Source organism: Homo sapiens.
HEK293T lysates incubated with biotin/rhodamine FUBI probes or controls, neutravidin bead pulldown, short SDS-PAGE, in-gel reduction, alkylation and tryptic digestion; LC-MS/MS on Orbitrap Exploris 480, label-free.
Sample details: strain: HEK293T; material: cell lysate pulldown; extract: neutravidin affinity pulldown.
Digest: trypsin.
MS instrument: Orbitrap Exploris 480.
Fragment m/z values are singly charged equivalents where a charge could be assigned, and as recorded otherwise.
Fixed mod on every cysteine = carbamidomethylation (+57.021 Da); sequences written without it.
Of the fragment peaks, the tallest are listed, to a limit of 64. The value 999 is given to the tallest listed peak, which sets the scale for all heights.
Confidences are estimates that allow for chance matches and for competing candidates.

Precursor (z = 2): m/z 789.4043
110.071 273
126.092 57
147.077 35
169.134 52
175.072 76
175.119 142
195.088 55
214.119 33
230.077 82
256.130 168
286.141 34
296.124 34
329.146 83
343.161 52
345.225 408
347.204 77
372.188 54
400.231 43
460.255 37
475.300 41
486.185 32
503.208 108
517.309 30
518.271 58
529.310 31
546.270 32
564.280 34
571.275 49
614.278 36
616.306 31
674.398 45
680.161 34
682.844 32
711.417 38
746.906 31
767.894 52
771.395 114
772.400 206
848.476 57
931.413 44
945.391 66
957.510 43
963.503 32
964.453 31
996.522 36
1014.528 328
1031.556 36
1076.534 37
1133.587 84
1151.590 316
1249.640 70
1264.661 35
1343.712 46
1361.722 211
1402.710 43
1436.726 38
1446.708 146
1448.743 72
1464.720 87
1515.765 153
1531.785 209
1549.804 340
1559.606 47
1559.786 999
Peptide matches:
1. ESPLHGTQNTIN[Ammonia-loss]KR 55%
2. ESPLHGTQ[Ammonia-loss]NTINKR 10%
3. ESPLHGTQN[Ammonia-loss]TINKR 5%
Localization is not certain.
Observed mass: 1576.794 Da
Ion assignments under the best match:
110.071 273 Imm-H
126.092 57 none
147.077 35 none
169.134 52 none
175.072 76 none
175.119 142 y(1)
195.088 55 none
214.119 33 none
230.077 82 none
256.130 168 none
286.141 34 a(3)
296.124 34 b(3)-H2O
329.146 83 none
343.161 52 none
345.225 408 none
347.204 77 none
372.188 54 none
400.231 43 y(3)
460.255 37 none
475.300 41 none
486.185 32 none
503.208 108 none
517.309 30 none
518.271 58 none
529.310 31 none
546.270 32 b(5)-H2O
564.280 34 b(5)
571.275 49 none
614.278 36 none
616.306 31 none
674.398 45 none
680.161 34 none
682.844 32 none
711.417 38 none
746.906 31 none
767.894 52 none
771.395 114 none
772.400 206 none
848.476 57 none
931.413 44 none
945.391 66 none
957.510 43 y(8)
963.503 32 none
964.453 31 b(9)
996.522 36 y(9)-H2O
1014.528 328 y(9)
1031.556 36 none
1076.534 37 none
1133.587 84 y(10)-H2O
1151.590 316 y(10)
1249.640 70 none
1264.661 35 y(11)
1343.712 46 y(12)-H2O
1361.722 211 y(12)
1402.710 43 none
1436.726 38 none
1446.708 146 none
1448.743 72 y(13)
1464.720 87 none
1515.765 153 none
1531.785 209 none
1549.804 340 none
1559.606 47 none
1559.786 999 none